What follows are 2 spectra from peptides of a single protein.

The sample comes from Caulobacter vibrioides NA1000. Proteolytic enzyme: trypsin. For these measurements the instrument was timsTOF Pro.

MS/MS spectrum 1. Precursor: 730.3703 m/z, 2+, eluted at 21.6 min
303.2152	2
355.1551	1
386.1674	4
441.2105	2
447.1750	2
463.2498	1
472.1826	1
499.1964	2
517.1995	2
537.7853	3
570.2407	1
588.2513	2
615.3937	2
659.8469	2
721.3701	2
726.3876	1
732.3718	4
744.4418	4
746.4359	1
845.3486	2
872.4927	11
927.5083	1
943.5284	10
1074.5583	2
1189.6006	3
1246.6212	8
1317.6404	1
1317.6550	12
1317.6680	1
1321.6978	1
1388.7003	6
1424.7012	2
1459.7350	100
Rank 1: AAAGDMAGAEQALRK
Assignment confidence: confident, 99%
Marked peaks:
- y_2, 303.2152
- y_5, 615.3937
- y_6, 744.4418
- y_8, 872.4927
- y_9, 943.5284
- y_10, 1074.5583
- y_10^2, 537.7853
- y_11, 1189.6006
- y_12, 1246.6212
- y_13, 1317.6550
- y_14, 1388.7003
- b_5, 386.1674
- b_6, 517.1995
- b_7, 588.2513
- b_10, 845.3486
- b_6-H2O, 499.1964
- b_7-H2O, 570.2407
- parent-H2O^2, 721.3701
- parent, 1459.7350

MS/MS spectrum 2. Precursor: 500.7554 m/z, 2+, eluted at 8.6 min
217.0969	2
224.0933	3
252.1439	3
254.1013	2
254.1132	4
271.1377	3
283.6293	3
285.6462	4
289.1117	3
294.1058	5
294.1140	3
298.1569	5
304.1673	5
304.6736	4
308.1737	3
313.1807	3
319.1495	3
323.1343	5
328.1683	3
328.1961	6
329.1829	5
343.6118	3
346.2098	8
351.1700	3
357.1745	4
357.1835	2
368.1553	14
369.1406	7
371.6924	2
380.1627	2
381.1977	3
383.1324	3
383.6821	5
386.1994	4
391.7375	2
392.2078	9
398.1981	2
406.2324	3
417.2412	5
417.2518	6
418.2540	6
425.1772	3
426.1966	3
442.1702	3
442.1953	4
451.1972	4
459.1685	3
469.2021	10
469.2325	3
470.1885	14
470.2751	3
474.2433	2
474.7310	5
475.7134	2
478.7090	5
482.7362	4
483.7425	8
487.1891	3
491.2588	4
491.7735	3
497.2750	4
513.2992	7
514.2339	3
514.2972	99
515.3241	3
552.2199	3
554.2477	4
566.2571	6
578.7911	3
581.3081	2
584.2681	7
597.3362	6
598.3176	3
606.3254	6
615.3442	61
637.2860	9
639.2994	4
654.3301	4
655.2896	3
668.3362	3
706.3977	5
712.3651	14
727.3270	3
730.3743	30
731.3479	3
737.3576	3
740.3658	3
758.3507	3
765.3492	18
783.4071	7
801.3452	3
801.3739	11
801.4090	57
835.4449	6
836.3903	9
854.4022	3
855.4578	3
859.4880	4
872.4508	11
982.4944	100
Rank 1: QAADTPAQAK
Assignment confidence: confident, 99%
Marked peaks:
- y_3, 346.2098
- y_4, 417.2412
- y_5, 514.2972
- y_6, 615.3442
- y_6^2, 308.1737
- y_7, 730.3743
- y_8, 801.4090
- y_9, 872.4508
- b_3, 271.1377
- b_6, 584.2681
- b_9, 854.4022
- y_3-H2O, 328.1961
- y_3-NH3, 329.1829
- y_5-NH3, 497.2750
- y_6-H2O, 597.3362
- y_6-NH3, 598.3176
- y_7-H2O, 712.3651
- y_7-NH3^2, 357.1745
- y_8-H2O, 783.4071
- y_8-H2O^2, 392.2078
- b_3-NH3, 254.1132
- b_4-H2O, 368.1553
- b_4-NH3, 369.1406
- b_5-H2O, 469.2021
- b_5-NH3, 470.1885
- b_6-H2O, 566.2571
- b_7-H2O, 637.2860
- b_8-H2O, 765.3492
- b_9-H2O, 836.3903

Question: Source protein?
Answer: Cytochrome c-type biogenesis protein ccmI (CCNA_02850, A0A0H3CBP2).

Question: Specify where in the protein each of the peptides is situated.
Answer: AAAGDMAGAEQALRK (166-180), QAADTPAQAK (357-366).

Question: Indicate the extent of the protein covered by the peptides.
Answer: The covered part amounts to 25 of 370 residues (7%).